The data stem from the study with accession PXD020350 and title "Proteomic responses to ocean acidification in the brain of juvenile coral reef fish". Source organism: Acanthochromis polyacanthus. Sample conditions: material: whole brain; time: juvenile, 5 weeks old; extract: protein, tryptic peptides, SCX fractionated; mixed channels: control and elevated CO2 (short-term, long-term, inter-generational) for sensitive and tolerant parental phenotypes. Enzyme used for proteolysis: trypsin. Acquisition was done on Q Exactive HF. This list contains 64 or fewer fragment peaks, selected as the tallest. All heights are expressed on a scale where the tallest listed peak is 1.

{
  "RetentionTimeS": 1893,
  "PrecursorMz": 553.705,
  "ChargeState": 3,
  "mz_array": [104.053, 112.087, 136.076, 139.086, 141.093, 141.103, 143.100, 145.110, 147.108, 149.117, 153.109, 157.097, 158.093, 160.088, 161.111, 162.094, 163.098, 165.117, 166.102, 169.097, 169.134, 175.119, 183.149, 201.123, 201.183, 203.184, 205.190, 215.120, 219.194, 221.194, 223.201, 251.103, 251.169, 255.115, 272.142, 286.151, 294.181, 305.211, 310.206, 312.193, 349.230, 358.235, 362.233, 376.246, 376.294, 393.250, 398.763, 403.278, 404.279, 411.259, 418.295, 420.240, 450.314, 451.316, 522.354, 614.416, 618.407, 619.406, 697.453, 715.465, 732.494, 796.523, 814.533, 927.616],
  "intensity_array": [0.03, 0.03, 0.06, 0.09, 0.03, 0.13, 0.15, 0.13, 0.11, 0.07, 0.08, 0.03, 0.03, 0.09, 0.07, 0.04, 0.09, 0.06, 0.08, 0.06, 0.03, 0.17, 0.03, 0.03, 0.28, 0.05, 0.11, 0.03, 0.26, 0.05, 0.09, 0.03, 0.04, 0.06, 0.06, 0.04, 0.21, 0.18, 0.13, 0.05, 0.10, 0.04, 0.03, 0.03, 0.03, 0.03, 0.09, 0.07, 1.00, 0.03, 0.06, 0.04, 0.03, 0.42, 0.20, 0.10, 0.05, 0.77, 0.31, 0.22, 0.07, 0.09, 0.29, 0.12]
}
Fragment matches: 141.10 [int PA-CO], 169.10 [int PA], 201.12 [int TV], 294.18 [int PIT-H2O], 305.21 [cleaved tag], 310.21 [y3^2], 312.19 [int PIT], 358.24 [y4-NH3^2], 404.28 [b1], 411.26 [int PITV], 451.32 [y1], 522.35 [y2], 614.42 [b3], 619.41 [y3], 697.45 [b4-H2O], 715.47 [b4], 732.49 [y4], 796.52 [b5-H2O], 814.53 [b5], 927.62 [b6]
Sequence: [+304.2054]-VPITVIIPAK[+304.2054] (0.99)
Chemical formula: C65[13C]14H139N17[15N]2O18
Monoisotopic mass: 1658.0956 Da
Intensity explained: 59%
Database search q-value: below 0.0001
Residues the ladder does not order: P2-I3